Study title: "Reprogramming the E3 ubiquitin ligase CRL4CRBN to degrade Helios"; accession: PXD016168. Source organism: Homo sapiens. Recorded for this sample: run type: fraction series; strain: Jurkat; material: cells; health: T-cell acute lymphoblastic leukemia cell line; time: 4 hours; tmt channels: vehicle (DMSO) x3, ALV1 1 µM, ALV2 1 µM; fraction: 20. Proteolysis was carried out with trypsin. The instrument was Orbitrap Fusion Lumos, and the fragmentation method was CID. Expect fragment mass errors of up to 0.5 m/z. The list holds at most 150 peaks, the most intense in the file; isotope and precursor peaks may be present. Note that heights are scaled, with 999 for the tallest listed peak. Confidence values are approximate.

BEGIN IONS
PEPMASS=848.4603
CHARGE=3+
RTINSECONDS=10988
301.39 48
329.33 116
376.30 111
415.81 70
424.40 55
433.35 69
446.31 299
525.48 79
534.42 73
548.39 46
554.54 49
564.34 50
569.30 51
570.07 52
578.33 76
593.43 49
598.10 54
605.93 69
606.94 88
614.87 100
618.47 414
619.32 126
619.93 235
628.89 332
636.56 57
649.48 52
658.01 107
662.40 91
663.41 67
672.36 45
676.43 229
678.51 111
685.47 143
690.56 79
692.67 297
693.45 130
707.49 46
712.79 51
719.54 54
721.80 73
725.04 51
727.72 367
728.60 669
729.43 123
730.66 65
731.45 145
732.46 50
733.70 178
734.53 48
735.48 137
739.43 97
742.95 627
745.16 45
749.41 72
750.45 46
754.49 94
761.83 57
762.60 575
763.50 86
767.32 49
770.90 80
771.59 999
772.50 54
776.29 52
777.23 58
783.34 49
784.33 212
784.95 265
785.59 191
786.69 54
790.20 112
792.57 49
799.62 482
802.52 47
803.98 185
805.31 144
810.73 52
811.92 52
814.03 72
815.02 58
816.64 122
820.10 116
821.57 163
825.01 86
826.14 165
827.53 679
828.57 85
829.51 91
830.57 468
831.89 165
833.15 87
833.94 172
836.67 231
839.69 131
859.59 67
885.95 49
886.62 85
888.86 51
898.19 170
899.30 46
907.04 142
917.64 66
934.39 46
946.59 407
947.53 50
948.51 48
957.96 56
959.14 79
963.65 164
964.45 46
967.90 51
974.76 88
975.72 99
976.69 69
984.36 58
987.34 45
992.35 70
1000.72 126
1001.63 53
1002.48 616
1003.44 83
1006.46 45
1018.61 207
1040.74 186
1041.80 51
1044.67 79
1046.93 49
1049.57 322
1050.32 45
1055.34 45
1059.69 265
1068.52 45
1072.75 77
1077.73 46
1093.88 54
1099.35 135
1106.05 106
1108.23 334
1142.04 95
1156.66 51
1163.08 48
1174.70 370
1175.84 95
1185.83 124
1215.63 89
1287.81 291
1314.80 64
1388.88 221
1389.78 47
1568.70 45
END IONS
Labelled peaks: 301.39 = a1 | 329.33 = b1 | 446.31 = y4 | 525.48 = b3 | 618.47 = y6 | 619.32 = y6 13C | 628.89 = b10^2 | 676.43 = b11-18^2 | 685.47 = b11^2 | 731.45 = y7 | 732.46 = y7 13C | 739.43 = y21^3 | 742.95 = b12^2 | 799.62 = b13^2 | 814.03 = y15^2 | 830.57 = b6 | 859.59 = y8 | 898.19 = b15-18^2 | 907.04 = b15^2 | 917.64 = b7 | 946.59 = y9 | 947.53 = y9 13C | 963.65 = b16^2 | 1000.72 = b8-18 | 1001.63 = b8-18 13C | 1018.61 = b8 | 1040.74 = b18-18^2 | 1049.57 = b18^2 | 1059.69 = y10 | 1099.35 = y21-18^2 | 1106.05 = b19^2 | 1108.23 = y21^2 | 1174.70 = y11 | 1175.84 = y11 13C | 1287.81 = y12 | 1388.88 = y13 | 1389.78 = y13 13C
Ranked matches:
* [TMT6plex]-VPVFGTSTHTLDISQLGDLGTR	0.99
Modifications: a TMT 6/10/11-plex tag on the N-terminus
Elemental formula: C109[13C]4H184N29[15N]O36
Monoisotopic mass: 2542.3594 Da
Mass error: -0.1 ppm
Intensity explained: 37%
Bonds covered: 15 of 21
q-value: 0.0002
From protein: Protein EFR3 homolog A (EFR3A, Q14156)
Organism: Homo sapiens
Measured neutral mass: 2542.359 Da
Order taken from the database: P2-V3, F4-T6, G17-D18, G20-R22